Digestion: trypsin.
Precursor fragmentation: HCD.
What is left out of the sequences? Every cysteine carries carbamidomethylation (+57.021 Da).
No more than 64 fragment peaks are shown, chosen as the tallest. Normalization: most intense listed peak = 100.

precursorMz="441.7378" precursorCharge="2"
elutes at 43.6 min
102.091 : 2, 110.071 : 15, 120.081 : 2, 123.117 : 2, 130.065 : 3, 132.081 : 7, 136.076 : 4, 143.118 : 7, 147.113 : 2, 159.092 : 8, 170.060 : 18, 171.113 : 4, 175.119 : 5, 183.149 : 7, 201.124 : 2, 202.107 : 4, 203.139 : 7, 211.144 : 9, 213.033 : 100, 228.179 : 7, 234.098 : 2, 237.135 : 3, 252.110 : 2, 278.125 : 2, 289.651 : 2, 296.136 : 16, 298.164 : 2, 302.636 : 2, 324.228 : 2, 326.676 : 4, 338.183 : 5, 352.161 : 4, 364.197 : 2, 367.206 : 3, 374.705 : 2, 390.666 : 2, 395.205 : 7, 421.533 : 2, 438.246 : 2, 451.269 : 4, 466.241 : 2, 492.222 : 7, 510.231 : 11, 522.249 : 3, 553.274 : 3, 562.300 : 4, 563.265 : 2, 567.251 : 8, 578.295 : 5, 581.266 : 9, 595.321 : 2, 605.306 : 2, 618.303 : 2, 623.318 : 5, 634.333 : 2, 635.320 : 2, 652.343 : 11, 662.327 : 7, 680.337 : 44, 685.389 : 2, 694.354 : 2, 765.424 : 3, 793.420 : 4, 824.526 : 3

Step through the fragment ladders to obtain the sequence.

For precursor m/z 441.7378 and charge 2+: neutral mass 881.461 Da.

From a start of one proton (1.007), the b ions read from the N-terminal end:
b? 296.136: +295.129 = a gap, left open
b? 395.205: +99.069 = V
b? 510.231: +115.026 = D
b? 623.318: +113.087 = L/I
b? 680.337: +57.019 = G
b? 793.420: +113.083 = L/I
MH+ - H2O - last b ion: 71.04 = A

Combined: [295.129 Da]VDLGLA. These steps give only the mass of each gap. Any L could be I.

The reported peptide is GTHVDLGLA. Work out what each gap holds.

295.129: GTH, 295.128 by calculation
Total: 881.461 Da calculated, 881.461 Da from the precursor.

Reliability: secure, 99%
Annotated peaks: y2 203.139, b3 296.136, b4 395.205, b5 510.231, b6 623.318, b7 680.337, b8 793.420, b3-H2O 278.125, b5-H2O 492.222, b6-H2O 605.306, b7-H2O 662.327, a4 367.206, a6 595.321, a7 652.343, a8 765.424, THV internal 338.183, HVD internal 352.161, imm H 110.071